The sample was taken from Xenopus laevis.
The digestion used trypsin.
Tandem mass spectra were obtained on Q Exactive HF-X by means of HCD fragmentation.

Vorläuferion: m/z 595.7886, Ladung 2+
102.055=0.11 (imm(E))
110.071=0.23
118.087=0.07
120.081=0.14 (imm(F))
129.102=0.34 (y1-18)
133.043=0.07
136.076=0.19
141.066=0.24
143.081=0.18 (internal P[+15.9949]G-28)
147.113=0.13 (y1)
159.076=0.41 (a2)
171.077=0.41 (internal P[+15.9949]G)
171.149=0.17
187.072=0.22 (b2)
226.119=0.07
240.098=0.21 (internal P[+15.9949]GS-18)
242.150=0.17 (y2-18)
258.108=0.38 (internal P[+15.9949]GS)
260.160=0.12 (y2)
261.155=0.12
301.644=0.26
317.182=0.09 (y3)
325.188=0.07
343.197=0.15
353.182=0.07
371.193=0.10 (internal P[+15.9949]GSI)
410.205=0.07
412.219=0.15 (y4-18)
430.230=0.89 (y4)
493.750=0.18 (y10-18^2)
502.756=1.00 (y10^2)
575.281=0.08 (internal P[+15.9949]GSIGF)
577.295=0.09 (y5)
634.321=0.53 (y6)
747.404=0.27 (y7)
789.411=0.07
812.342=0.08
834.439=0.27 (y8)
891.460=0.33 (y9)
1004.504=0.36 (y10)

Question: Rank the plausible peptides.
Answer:
  GEP[+15.9949]GSIGFP[+15.9949]GP[+15.9949]K | 90%

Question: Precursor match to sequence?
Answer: With a calculated m/z of 595.7880, the error comes to +0.9 ppm.

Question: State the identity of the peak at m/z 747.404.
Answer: The ion y7 accounts for m/z 747.404: the last 7 residues (IGFPGPK), charge 1+.

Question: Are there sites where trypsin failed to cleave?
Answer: No.

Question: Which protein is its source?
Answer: Fibrillar collagen NC1 domain-containing protein (XELAEV_18032976mg, A0A974HDI8), residues 495 to 506 (shared; other genes: 2).